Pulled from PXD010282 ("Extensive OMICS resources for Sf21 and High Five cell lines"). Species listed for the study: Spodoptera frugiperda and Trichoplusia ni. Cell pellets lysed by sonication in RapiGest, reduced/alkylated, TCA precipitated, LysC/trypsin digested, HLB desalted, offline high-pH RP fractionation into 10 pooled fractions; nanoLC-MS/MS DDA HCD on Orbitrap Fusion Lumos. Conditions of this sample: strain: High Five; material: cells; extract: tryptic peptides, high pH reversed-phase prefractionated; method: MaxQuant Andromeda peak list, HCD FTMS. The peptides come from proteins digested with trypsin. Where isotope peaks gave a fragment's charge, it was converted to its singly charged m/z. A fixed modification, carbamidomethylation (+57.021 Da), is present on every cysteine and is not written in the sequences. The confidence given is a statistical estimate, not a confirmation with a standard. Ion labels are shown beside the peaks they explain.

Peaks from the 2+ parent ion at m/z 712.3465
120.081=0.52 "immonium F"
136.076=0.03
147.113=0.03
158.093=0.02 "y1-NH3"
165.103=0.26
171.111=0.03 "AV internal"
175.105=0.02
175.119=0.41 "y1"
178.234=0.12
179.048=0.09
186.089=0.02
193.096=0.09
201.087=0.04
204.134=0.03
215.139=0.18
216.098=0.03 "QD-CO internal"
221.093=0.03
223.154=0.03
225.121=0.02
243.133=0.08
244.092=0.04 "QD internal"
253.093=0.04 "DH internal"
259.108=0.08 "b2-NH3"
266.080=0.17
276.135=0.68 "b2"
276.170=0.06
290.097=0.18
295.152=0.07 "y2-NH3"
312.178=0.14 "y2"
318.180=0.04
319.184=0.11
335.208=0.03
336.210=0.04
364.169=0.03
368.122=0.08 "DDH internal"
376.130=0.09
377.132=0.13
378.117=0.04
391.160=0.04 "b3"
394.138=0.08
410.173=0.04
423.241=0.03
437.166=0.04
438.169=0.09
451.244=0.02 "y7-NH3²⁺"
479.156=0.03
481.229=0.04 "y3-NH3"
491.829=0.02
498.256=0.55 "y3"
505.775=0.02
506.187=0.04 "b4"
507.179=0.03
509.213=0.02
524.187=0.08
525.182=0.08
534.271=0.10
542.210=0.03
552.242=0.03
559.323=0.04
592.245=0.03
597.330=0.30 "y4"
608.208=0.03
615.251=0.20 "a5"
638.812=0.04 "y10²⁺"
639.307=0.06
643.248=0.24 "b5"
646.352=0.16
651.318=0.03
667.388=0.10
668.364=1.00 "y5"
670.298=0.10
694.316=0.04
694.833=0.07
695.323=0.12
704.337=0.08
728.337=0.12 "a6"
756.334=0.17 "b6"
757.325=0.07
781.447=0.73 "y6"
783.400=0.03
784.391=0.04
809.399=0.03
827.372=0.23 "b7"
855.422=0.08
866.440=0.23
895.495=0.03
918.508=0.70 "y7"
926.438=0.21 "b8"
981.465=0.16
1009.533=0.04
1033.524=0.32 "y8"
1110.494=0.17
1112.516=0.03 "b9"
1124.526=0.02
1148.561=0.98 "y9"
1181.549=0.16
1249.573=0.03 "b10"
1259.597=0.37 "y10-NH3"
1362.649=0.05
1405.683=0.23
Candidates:
#1 FQDDHLAVWHR - 99%
PTMs: none | Molecular formula: C65H90N20O17 | Calculated mass: 1422.6793 Da | Error: -0.6 ppm | Explained intensity: 63% | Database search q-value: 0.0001 | Residues whose order the peaks leave open: none